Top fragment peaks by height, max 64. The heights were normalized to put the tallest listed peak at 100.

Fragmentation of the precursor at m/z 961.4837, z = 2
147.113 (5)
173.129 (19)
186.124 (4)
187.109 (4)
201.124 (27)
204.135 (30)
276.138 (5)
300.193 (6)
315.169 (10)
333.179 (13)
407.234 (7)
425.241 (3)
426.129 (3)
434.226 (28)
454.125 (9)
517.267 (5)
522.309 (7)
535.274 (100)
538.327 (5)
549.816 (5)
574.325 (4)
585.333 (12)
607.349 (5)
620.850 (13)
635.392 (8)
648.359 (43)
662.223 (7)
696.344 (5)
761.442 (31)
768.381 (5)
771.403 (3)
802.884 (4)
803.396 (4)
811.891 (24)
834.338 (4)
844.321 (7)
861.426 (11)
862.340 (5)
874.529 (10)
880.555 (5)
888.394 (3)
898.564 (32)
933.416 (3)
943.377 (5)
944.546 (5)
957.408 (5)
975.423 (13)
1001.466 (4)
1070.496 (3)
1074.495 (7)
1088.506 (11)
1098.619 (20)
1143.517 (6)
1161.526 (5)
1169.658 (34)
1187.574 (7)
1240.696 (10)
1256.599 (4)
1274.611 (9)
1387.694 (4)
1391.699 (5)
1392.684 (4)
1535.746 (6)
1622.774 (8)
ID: TVVSGSC[Trioxidation]AAHSLLITTEGK, 90%
Elemental formula: C79H136N22O31S
Calculated monoisotopic mass: 1920.9463 Da
Error: +3.4 ppm
Explained intensity: 73%
From protein: Protein RCC2 (RCC2, Q9P258)
Location: 152-170
Residues the ladder does not order: T1-V2, G5-S6, H10-S11
Fragment matches:
mz,ion
535.274,y5
648.359,y6
1169.658,y11
761.442,y7
204.135,y2
434.226,y4
201.124,b2
811.891,y16^2
1098.619,y10
173.129,a2
333.179,y3
620.850,y12^2
585.333,y11^2
861.426,y17^2
315.169,y3-H2O
1240.696,y12
874.529,y8
1274.611,b13
1622.774,y16
1143.517,b12-H2O
300.193,b3
1535.746,y15
768.381,y15^2
549.816,y10^2
1161.526,b12
147.113,y1
696.344,y13^2
1391.699,y13
517.267,y5-H2O
1256.599,b13-H2O
1387.694,b14
186.124,y2-H2O
802.884,y16-H2O^2
187.109,y2-NH3

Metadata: Sample organism: Homo sapiens. Conditions of this sample: strain: HEK293T; material: cells; genotype: overexpression of Flag-tagged human RIPK1; treatment: anti-Flag pull-down of Flag-RIPK1; extract: anti-Flag immunoprecipitate, in-gel tryptic digest. The peptides result from digestion with trypsin. Peptides were fragmented with HCD and the spectra were recorded on Orbitrap Fusion.